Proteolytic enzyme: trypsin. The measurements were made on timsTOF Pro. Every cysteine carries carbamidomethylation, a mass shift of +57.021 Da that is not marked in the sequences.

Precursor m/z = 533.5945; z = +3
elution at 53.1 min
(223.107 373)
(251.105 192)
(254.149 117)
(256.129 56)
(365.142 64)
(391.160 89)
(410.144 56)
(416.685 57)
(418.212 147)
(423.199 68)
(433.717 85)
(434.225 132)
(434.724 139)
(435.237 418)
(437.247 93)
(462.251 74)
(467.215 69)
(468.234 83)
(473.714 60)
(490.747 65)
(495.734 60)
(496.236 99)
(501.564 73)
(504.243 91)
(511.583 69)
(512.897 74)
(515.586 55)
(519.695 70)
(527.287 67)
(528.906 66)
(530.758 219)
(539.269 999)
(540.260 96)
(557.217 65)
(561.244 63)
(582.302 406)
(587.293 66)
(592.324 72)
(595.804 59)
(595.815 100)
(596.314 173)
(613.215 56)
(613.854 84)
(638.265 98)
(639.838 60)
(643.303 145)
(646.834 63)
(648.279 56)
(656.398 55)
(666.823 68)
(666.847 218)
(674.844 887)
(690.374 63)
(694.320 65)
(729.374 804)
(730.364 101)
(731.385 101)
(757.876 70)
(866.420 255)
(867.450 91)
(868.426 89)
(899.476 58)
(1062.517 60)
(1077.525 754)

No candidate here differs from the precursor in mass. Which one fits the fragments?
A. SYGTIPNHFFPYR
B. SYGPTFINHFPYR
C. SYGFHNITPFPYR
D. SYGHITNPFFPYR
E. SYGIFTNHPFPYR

Choose A, SYGTIPNHFFPYR. b and y ions matched: 11 for A, 4 for B, 4 for C, 5 for D and 4 for E.

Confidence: confident
What each peak is: 435.24 -> y3 +PYR; 582.30 -> y4 +F; 729.37 -> y5 +F; 866.42 -> y6 +H; 433.72 -> y6++; 490.75 -> y7++ +N; 1077.53 -> y8 +P; 539.27 -> y8++; 595.80 -> y9++ +I; 674.84 -> y11++ +GT; 251.11 -> b2 +SY; 418.21 -> y3-NH3; 530.76 -> y8-NH3++; 587.29 -> y9-NH3++; 391.16 -> b4-H2O; 504.24 -> b5-H2O; 223.11 -> a2; 643.30 -> int PNHFF